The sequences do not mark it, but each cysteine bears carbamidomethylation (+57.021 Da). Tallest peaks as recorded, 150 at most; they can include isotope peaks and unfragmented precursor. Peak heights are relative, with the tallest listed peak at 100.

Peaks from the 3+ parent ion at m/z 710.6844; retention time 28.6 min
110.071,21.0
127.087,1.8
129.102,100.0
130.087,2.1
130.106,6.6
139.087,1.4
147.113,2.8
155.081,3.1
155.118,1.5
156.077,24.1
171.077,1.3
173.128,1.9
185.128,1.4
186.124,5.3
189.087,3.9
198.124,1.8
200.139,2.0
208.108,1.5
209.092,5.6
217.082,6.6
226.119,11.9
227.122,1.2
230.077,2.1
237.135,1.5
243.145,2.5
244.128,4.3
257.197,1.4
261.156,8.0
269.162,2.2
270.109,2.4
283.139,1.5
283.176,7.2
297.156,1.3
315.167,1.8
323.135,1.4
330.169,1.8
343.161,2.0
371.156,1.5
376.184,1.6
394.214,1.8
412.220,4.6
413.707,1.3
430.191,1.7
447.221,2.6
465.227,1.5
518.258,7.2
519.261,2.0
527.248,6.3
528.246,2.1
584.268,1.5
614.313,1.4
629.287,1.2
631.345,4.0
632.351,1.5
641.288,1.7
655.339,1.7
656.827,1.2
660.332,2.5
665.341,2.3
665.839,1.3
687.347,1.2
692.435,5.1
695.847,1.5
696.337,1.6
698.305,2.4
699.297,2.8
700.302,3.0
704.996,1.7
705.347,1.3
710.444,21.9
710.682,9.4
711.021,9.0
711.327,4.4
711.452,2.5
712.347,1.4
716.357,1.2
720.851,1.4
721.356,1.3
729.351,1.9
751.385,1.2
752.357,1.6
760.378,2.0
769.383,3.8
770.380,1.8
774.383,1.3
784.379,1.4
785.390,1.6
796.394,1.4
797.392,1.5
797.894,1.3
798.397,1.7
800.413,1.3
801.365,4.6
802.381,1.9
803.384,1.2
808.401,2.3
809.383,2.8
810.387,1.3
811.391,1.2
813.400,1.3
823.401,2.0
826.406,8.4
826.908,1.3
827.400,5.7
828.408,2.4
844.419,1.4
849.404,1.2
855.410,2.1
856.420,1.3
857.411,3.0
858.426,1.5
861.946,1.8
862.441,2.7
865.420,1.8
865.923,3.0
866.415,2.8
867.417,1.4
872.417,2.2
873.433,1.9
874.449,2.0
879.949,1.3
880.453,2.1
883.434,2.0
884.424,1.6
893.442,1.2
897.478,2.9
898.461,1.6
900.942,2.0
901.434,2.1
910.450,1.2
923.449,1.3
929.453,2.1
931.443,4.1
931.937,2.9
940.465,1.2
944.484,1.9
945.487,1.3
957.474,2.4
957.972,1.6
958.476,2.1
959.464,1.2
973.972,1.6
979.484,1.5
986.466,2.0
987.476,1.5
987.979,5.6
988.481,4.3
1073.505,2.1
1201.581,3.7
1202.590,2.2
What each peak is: 156.077 is y1 +H; 269.162 is y2 +I; 700.302 is y6; 801.365 is y7 +T; 929.453 is y8 +K; 465.227 is y8++; 865.420 is y15++; 900.942 is y16++ +A; 957.474 is y17++ +L; 217.082 is b2 +SE; 330.169 is b3 +L; 857.411 is b8; 986.466 is b9 +E; 1073.505 is b10 +S; 1201.581 is b11 +K; 665.341 is b12++ +K; 751.385 is b14++ +TA; 808.401 is b15++ +N; 865.923 is b16++ +D; 931.443 is b17++ +M; 987.979 is b18++ +I; 656.827 is b12-NH3++; 979.484 is b18-NH3++; 189.087 is a2; 704.996 is parent-NH3+++; 710.682 is parent+++; 110.071 is imm(H); 665.839 is b12++ isotope; 711.021 is parent+++ isotope; 931.937 is b17++ isotope; 957.972 is y17++ isotope; 958.476 is y17++ 2nd isotope; 987.476 is b9 isotope; 988.481 is b18++ isotope; 1202.590 is b11 isotope
Rank 1: SELANARDESKKTANDMIH
P(correct): 0.99
PTMs: none; Calculated monoisotopic mass: 2129.0171 Da; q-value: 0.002

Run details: The origin of the sample is Homo sapiens. Recorded for this sample: strain: BT245; material: cells; genotype: H3K27M knockout (mutant H3F3A allele disrupted); health: diffuse midline glioma, H3K27-altered; treatment: untreated; medium: tumour stem medium; extract: HLA class I immunoprecipitation (W6/32). Sample preparation did not include digestion with a protease. The measurements used Orbitrap Exploris 480 as the mass spectrometer and HCD for fragmentation.